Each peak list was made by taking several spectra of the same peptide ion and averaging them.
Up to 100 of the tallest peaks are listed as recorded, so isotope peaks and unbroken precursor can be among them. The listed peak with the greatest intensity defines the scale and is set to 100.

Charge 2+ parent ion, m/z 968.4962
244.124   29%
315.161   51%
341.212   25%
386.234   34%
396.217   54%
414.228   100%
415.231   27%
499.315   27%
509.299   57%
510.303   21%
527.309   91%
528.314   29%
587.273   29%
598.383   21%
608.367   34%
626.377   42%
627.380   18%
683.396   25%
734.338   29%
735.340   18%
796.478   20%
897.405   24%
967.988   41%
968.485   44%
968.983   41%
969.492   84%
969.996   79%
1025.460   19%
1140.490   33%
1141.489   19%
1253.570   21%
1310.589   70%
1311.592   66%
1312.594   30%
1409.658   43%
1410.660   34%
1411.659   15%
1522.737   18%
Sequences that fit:
1. SVGAVIVGLDQYFNYYK - firm
Calculated monoisotopic mass: 1934.9778 Da | Share of listed intensity explained: 97% | Backbone bonds with an ion: 11 of 16
What each peak is: 244.124 b3, 315.161 b4, 341.212 int(GAVI), 386.234 a5, 396.217 b5-H2O, 414.228 b5, 415.231 b5 isotope, 499.315 a6, 509.299 b6-H2O, 510.303 b6-H2O isotope, 527.309 b6, 528.314 b6 isotope, 587.273 y4, 598.383 a7, 608.367 b7-H2O, 626.377 b7, 627.380 b7 isotope, 683.396 b8, 734.338 y5, 735.340 y5 isotope, 796.478 b9, 897.405 y6, 968.485 parent++, 968.983 parent++ isotope, 969.492 parent++ 2nd isotope, 969.996 parent++ 3rd isotope, 1025.460 y7, 1140.490 y8, 1141.489 y8 isotope, 1253.570 y9, 1310.589 y10, 1311.592 y10 isotope, 1312.594 y10 2nd isotope, 1409.658 y11, 1410.660 y11 isotope, 1411.659 y11 2nd isotope, 1522.737 y12

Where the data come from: Organism: Zea mays. Fragmentation: CID.